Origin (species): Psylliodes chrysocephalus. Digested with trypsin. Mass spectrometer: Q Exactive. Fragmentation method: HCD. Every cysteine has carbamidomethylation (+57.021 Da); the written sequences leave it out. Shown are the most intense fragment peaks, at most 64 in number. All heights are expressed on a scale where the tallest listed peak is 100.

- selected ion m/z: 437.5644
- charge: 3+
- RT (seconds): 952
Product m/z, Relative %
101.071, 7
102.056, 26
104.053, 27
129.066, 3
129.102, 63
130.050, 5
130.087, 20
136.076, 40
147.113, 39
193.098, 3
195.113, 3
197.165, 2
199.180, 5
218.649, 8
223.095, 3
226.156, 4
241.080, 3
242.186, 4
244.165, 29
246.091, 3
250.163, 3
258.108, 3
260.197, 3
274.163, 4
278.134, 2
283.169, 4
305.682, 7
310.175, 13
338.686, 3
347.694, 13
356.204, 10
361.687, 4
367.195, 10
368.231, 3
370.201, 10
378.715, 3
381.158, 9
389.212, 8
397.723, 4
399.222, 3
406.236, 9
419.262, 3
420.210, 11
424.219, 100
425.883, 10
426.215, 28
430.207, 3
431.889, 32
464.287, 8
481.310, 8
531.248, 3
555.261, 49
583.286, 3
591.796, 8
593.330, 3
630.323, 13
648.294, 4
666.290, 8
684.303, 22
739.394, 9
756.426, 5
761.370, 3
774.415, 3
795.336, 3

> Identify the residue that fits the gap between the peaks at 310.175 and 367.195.
The separation is 57.020, consistent with glycine (G) at residue mass 57.021.

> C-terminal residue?
That is lysine (K).

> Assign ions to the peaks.
147.113: y1 +K, 310.175: y2 +Y, 367.195: y3 +G, 424.219: y4 +G, 555.261: y5 +M, 278.134: y5^2+, 684.303: y6 +E, 591.796: y10^2+, 129.102: b2^2+ +KK, 250.163: b4^2+ +LE, 756.426: b6 +QE, 378.715: b6^2+, 130.087: y1-NH3, 666.290: y6-H2O, 795.336: y7-NH3, 583.286: y10-NH3^2+, 481.310: b4-H2O, 305.682: b5-NH3^2+, 739.394: b6-NH3, 370.201: b6-NH3^2+, 431.889: prec-NH3^3+, 242.186: internal KL, 246.091: internal MGG, 258.108: internal EQ, 101.071: immonium Q, 102.056: immonium E, 104.053: immonium M, 136.076: immonium Y

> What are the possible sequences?
KKLEQEMGGYK
Posterior probability: 0.99
Runners-up: none